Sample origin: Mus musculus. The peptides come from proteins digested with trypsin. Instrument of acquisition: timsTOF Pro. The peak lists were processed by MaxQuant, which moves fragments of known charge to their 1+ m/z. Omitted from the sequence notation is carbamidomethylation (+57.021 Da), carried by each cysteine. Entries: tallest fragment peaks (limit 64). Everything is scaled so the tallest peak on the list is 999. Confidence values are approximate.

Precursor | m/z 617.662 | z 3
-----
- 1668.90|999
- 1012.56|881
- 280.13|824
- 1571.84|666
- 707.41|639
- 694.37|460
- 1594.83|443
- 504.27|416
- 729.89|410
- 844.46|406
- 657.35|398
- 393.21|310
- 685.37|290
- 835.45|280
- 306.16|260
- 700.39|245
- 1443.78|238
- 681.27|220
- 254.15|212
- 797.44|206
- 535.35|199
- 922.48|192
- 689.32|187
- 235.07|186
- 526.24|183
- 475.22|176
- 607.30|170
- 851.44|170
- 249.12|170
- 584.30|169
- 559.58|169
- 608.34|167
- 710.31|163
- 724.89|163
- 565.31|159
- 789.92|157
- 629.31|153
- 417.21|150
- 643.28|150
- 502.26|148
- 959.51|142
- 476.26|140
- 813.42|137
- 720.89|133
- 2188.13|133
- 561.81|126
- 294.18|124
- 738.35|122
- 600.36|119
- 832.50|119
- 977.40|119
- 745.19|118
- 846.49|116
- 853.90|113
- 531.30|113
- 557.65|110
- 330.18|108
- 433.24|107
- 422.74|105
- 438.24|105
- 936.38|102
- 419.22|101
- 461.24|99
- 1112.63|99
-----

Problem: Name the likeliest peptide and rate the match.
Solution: (-17.03)-QAPLAEFVPAHVAFDKK
Match confidence: very strong, 99%

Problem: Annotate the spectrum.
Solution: 280.13 (b(3)); 306.16 (internal PAH); 393.21 (b(4)); 422.74 (y(7)++); 461.24 (internal LAEF); 476.26 (internal PAHVA); 608.34 (y(5)); 685.37 (y(12)-H2O++); 694.37 (y(12)++); 707.41 (y(6)); 720.89 (y(13)-H2O++); 729.89 (y(13)++); 844.46 (y(7)); 1012.56 (y(9)); 1571.84 (y(14)); 1668.90 (y(15))